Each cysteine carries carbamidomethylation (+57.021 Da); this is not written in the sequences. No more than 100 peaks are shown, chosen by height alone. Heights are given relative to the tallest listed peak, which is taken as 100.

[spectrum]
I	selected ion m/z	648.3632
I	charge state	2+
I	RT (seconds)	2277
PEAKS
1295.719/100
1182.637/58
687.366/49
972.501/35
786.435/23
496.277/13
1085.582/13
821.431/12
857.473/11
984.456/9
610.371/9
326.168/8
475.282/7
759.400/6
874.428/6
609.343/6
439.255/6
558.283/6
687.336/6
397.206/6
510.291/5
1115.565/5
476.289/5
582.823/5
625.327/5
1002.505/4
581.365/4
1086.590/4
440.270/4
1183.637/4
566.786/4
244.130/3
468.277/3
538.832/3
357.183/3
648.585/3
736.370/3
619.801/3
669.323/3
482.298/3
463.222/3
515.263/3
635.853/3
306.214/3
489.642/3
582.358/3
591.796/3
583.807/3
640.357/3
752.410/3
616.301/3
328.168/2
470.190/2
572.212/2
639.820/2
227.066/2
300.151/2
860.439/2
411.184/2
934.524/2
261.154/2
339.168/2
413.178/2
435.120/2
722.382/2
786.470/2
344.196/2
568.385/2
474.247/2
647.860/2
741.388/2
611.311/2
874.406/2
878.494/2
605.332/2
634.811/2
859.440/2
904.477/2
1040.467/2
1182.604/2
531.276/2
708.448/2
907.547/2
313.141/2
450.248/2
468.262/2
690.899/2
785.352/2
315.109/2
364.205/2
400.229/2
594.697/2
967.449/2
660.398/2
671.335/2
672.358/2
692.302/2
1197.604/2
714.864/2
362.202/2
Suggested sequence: LPIDAVPDITNK
Confidence in the match: firm, 99%
PTMs: none
Calculated mass: 1294.7133 Da
Precursor mass error: -1.1 ppm
Share of listed intensity explained: 63%
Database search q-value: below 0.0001
Organism: Caulobacter vibrioides
Neutral mass: 1294.712 Da
Order not shown by the fragments: P7-D8, N11-K12
Peak annotations: 244.130 y2-NH3 | 261.154 y2 | 306.214 b3-H2O | 326.168 internal PID | 344.196 y3-H2O | 362.202 y3 | 397.206 internal PIDA | 439.255 b4 | 475.282 y4 | 482.298 a5 | 496.277 internal PIDAV | 510.291 b5 | 582.823 y11-H2O++ | 687.366 y6 | 786.435 y7 | 821.431 b8 | 857.473 y8 | 934.524 b9 | 972.501 y9 | 1085.582 y10 | 1086.590 y10 isotope | 1182.637 y11 | 1183.637 y11 isotope | 1295.719 p

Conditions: Biological source: Caulobacter vibrioides NA1000. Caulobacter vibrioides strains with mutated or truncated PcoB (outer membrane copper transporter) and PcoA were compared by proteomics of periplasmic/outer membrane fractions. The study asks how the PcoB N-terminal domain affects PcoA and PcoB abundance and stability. Recorded for this sample: strain: NA1000; medium: PYE. For digestion, trypsin was used. Which instrument? timsTOF Pro.